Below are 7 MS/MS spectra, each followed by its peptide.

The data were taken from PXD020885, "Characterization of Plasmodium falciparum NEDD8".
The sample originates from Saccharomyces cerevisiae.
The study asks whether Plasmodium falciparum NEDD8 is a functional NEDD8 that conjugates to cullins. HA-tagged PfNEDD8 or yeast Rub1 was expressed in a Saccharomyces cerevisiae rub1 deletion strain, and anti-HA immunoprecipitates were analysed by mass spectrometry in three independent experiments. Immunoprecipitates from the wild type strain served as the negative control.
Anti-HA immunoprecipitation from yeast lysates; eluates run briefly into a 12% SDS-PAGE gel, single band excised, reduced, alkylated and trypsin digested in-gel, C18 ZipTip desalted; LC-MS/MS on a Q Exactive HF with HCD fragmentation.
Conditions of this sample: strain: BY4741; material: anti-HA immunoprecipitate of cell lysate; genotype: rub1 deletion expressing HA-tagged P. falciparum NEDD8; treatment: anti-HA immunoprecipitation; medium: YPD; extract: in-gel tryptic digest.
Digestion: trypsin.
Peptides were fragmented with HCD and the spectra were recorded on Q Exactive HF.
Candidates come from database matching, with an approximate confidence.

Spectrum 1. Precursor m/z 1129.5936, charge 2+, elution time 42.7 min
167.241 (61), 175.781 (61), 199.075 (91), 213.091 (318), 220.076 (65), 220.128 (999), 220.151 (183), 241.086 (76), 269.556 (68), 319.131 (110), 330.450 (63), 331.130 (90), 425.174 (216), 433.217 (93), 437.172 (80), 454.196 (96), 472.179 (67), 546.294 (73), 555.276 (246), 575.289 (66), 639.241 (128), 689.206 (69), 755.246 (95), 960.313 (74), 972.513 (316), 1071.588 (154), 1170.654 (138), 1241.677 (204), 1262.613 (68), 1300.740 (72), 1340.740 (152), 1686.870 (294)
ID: GSTLNVSQMVAVVGQQIISGNR
Est. probability: 90%
Alternative assignments: n/a
Explained intensity: 34%
Backbone bonds with an ion: 8 of 21
Stretches of unproven order: G1-V6, S7-M9, G14-I17, S19-R22
Peak annotations: {"433.22": "y4", "546.29": "y5", "555.28": "b6-17", "972.51": "y9", "1071.59": "y10", "1170.65": "y11", "1241.68": "y12", "1340.74": "y13", "1686.87": "y16"}

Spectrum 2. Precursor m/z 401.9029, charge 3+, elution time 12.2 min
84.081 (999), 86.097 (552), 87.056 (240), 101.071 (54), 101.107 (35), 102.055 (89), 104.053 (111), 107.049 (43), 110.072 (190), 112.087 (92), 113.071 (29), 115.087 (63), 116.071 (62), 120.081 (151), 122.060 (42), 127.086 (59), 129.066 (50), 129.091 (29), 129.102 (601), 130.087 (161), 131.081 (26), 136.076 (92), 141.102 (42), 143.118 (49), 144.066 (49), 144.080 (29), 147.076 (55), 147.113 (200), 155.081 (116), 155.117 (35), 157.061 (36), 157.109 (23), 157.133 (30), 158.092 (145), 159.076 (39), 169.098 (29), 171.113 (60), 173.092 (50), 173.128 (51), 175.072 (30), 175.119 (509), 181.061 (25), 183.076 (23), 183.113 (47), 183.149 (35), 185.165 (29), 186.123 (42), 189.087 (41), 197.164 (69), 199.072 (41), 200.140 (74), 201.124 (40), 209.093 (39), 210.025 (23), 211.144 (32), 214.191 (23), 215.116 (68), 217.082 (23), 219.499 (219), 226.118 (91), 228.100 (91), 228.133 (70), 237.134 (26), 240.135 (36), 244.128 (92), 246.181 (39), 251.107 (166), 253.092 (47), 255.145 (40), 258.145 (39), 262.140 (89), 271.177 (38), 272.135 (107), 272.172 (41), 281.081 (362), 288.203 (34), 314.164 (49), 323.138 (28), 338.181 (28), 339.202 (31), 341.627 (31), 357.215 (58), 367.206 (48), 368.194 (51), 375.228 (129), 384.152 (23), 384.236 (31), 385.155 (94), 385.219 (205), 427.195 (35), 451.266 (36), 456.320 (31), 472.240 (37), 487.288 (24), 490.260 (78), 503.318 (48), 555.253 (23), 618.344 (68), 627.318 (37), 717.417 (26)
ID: KISSAVDKLDK
Est. probability: 99%
Alternative assignments: n/a
Explained intensity: 33%
Backbone bonds with an ion: 5 of 10
Stretches of unproven order: K1-A5, K8-L9
Peak annotations: {"84.08": "Imm-K-17", "86.10": "Imm-L/I", "101.11": "a1", "129.10": "y1-18", "130.09": "y1-17", "147.11": "y1", "214.19": "a2", "244.13": "y2-18", "262.14": "y2", "357.22": "y3-18", "487.29": "b5", "503.32": "y4", "618.34": "y5", "717.42": "y6"}

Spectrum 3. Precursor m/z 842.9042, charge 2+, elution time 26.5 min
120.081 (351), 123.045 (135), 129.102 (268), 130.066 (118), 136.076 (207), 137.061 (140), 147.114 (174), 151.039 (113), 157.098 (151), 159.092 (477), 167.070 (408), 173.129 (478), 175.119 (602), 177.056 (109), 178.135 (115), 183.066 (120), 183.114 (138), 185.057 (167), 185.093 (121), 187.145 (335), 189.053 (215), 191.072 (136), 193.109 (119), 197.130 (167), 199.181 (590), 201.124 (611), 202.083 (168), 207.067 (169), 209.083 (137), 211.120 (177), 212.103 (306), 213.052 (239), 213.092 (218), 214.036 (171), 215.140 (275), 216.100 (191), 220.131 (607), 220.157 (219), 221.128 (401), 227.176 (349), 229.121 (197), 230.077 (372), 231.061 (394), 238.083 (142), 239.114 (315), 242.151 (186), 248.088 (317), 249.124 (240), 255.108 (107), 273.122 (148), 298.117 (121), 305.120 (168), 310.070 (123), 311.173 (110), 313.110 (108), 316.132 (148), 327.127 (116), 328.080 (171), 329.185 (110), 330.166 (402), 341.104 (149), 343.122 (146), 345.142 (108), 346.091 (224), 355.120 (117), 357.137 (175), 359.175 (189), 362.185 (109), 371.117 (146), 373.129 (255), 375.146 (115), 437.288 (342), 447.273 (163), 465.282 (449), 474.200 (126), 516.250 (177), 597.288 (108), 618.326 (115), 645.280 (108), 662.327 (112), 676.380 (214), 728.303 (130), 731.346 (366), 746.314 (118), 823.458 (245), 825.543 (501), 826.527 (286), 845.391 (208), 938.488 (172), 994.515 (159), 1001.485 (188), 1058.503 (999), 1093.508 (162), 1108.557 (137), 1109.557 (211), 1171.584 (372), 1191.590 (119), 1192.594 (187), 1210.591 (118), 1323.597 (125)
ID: TFLTENMTEESNIR
Est. probability: 90%
Alternative assignments: n/a
Explained intensity: 9%
Backbone bonds with an ion: 5 of 13
Stretches of unproven order: T1-F2, T4-E5, N6-E9, E10-I13
Peak annotations: {"120.08": "Imm-F", "175.12": "y1", "221.13": "a2", "249.12": "b2", "618.33": "y5", "1093.51": "y9", "1323.60": "y11"}

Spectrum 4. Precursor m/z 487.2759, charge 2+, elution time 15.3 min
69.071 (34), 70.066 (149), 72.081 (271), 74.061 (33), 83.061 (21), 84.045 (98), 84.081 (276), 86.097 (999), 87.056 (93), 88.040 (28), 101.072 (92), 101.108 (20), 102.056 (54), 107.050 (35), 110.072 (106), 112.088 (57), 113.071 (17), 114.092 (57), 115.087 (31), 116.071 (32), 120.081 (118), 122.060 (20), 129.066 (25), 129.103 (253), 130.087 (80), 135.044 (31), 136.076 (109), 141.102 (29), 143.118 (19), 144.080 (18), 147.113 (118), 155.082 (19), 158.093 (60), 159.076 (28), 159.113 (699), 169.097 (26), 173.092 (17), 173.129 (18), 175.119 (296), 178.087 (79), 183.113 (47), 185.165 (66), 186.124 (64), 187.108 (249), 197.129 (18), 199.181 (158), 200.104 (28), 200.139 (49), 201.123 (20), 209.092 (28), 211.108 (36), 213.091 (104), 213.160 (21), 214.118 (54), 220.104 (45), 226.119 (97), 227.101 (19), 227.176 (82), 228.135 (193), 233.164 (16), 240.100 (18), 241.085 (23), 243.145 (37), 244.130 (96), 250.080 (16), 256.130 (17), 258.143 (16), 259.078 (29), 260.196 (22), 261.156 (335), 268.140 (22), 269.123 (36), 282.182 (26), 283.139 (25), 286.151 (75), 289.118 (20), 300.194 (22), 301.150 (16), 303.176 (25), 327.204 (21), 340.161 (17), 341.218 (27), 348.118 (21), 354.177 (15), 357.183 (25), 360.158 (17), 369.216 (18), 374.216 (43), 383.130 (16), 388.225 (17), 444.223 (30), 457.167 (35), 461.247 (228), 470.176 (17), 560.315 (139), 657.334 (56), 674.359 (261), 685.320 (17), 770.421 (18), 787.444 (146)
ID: KGGNNVSLGK
Est. probability: 98%
Alternative assignments: n/a
Explained intensity: 35%
Backbone bonds with an ion: 6 of 9
Stretches of unproven order: K1-G2, N5-S7
Peak annotations: {"72.08": "Imm-V", "84.08": "Imm-K-17", "86.10": "Imm-L/I", "87.06": "Imm-N", "101.11": "a1", "129.10": "y1-18", "130.09": "y1-17", "147.11": "y1", "169.10": "b2-17", "186.12": "b2", "187.11": "y2-17", "226.12": "b3-17", "243.15": "b3", "258.14": "internal-SLG", "283.14": "internal-NVS-18", "300.19": "y3-17", "301.15": "internal-NVS", "340.16": "b4-17", "357.18": "b4", "657.33": "b7", "770.42": "b8"}

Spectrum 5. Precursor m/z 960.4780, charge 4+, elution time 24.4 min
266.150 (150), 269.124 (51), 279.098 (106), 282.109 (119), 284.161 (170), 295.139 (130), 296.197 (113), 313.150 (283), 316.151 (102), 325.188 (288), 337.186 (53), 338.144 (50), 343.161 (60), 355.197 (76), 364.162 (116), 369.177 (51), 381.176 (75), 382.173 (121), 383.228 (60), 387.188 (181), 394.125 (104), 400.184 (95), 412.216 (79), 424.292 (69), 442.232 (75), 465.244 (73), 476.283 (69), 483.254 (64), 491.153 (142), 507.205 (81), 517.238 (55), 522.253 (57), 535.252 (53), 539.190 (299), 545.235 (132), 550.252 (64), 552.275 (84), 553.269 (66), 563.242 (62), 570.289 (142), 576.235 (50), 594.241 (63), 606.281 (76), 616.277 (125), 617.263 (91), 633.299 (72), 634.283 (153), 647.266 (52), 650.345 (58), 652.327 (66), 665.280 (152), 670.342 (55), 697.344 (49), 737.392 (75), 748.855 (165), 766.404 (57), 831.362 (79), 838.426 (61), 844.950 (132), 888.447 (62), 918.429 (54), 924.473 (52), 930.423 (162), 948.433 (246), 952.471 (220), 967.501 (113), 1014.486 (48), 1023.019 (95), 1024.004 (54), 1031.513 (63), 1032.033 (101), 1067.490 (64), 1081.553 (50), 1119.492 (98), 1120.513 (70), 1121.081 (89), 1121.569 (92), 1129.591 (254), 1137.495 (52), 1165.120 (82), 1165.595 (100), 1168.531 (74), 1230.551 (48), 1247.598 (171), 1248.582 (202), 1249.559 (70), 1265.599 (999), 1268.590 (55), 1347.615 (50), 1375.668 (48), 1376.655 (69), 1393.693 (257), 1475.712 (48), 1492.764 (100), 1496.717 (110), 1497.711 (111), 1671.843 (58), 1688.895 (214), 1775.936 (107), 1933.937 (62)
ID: ASLDYDPSVPNTSYAPVQSASPVVKPTDNTSSSSNKK
Est. probability: 99%
Alternative assignments: n/a
Explained intensity: 67%
Backbone bonds with an ion: 21 of 36
Stretches of unproven order: A1-D4, P7-V9, P10-S13, P16-V17, S19-A20, P22-V23, S34-K37
Peak annotations: {"266.15": "internal-PSV-18", "279.10": "internal-DY", "284.16": "internal-PSV", "295.14": "internal-PNT-18", "296.20": "internal-PVV", "313.15": "internal-PNT", "316.15": "internal-SLD", "325.19": "internal-PVQ", "343.16": "internal-SASP", "355.20": "internal-ASPV", "369.18": "b4-18", "383.23": "internal-SPVV", "387.19": "b4", "394.13": "internal-DYD", "400.18": "internal-PNTS", "424.29": "internal-PVVK", "442.23": "internal-KPTD", "465.24": "y13^3", "476.28": "y4", "483.25": "internal-PVQSA", "522.25": "a5", "550.25": "b5", "570.29": "internal-PVQSAS", "633.30": "y12^2", "634.28": "internal-PNTSYA", "647.27": "b6-18", "650.35": "y6", "665.28": "b6", "697.34": "y13^2", "737.39": "y7", "831.36": "b8-18", "838.43": "y8", "844.95": "y16^2", "888.45": "y17^2", "930.42": "b9-18", "948.43": "b9", "952.47": "y9", "967.50": "y19^2", "1023.02": "y20-17^2", "1031.51": "y20^2", "1067.49": "y10", "1121.08": "y22-17^2", "1129.59": "y22^2", "1165.12": "y23^2", "1168.53": "y11", "1247.60": "y12-18", "1248.58": "y12-17", "1265.60": "y12", "1347.62": "b13", "1375.67": "y13-18", "1376.66": "y13-17", "1393.69": "y13", "1475.71": "y14-17", "1492.76": "y14", "1671.84": "y16-17", "1688.90": "y16", "1775.94": "y17"}

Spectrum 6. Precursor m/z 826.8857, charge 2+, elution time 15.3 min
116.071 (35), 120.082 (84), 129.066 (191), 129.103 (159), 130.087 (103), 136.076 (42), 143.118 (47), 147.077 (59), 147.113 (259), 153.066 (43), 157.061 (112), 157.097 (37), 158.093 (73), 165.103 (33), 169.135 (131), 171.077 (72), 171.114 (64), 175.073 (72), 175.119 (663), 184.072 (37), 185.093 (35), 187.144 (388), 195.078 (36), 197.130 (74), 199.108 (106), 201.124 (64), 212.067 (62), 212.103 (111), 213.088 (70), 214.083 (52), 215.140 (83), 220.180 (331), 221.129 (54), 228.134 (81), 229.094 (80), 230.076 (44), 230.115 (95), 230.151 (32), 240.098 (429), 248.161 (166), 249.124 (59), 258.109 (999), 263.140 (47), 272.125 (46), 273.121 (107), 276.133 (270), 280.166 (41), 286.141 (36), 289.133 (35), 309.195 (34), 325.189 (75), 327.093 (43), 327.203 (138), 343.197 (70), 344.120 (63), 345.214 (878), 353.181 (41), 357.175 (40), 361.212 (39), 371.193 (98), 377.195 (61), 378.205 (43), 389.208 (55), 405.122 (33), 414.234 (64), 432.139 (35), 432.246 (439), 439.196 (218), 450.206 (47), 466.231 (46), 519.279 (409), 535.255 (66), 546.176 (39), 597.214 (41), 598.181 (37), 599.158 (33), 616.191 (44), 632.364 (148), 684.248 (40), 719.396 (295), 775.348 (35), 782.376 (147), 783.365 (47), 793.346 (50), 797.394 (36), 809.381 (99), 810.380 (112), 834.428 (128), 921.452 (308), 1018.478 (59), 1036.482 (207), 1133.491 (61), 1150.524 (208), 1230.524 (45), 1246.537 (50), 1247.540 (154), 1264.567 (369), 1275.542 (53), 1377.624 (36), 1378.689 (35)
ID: SSTINNDSDSLSSPTK
Est. probability: 99%
Alternative assignments: n/a
Explained intensity: 59%
Backbone bonds with an ion: 14 of 15
Stretches of unproven order: T3-I4
Peak annotations: {"129.10": "y1-18", "130.09": "y1-17", "147.08": "a2", "147.11": "y1", "157.06": "b2-18", "157.10": "internal-SP-28", "171.11": "internal-PT-28", "175.07": "b2", "185.09": "internal-SP", "187.14": "internal-TI-28", "197.13": "internal-TI-18", "199.11": "internal-PT", "201.12": "internal-SL", "215.14": "internal-TI", "228.13": "internal-IN", "229.09": "internal-NN", "230.08": "internal-ND", "230.15": "y2-18", "248.16": "y2", "258.11": "b3-18", "272.13": "internal-SSP", "286.14": "internal-SPT", "327.20": "y3-18", "344.12": "internal-NND", "345.21": "y3", "371.19": "b4-18", "389.21": "b4", "414.23": "y4-18", "432.14": "internal-NDSD", "432.25": "y4", "519.28": "y5", "632.36": "y6", "719.40": "y7", "783.37": "y15^2", "834.43": "y8", "921.45": "y9", "1018.48": "y10-18", "1036.48": "y10", "1133.49": "y11-17", "1150.52": "y11", "1247.54": "y12-17", "1264.57": "y12"}

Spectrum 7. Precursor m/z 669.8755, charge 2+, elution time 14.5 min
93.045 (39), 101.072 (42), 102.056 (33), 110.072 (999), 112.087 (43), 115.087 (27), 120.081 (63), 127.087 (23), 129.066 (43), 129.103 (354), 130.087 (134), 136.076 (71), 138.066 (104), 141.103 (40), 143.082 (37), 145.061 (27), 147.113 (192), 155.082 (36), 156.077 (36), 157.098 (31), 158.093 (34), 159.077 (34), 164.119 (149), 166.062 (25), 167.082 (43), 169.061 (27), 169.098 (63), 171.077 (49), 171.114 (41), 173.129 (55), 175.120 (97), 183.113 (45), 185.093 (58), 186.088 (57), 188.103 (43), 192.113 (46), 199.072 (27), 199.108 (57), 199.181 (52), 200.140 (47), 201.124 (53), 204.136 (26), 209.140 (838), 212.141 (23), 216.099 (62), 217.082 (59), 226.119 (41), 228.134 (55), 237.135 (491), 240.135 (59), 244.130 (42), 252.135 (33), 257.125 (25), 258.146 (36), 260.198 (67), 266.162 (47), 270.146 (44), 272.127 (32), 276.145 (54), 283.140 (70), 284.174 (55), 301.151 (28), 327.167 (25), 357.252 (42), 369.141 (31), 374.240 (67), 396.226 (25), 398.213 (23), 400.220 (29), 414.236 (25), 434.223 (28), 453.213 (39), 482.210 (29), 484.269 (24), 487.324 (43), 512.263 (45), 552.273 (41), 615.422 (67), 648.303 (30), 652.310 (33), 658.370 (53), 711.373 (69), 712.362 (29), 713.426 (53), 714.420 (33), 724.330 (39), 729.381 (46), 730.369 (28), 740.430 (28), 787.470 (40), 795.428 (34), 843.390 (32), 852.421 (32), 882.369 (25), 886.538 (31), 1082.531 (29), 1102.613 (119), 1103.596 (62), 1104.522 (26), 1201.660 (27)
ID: HVSEVGDKLNLK
Est. probability: 99%
Alternative assignments: n/a
Explained intensity: 56%
Backbone bonds with an ion: 8 of 11
Stretches of unproven order: H1-V2, S3-E4, G6-D7
Peak annotations: {"102.06": "Imm-E", "110.07": "Imm-H", "129.10": "y1-18", "130.09": "y1-17", "147.11": "y1", "157.10": "internal-VG", "199.07": "internal-SE-18", "200.14": "internal-LN-28", "209.14": "a2", "217.08": "internal-SE", "228.13": "internal-LN", "237.14": "b2", "244.13": "internal-DK", "260.20": "y2", "301.15": "internal-GDK", "374.24": "y3", "400.22": "internal-VGDK", "414.24": "internal-GDKL", "453.21": "b4", "487.32": "y4", "552.27": "b5", "615.42": "y5", "713.43": "y6-17", "724.33": "b7", "787.47": "y7", "852.42": "b8", "886.54": "y8", "1102.61": "y10"}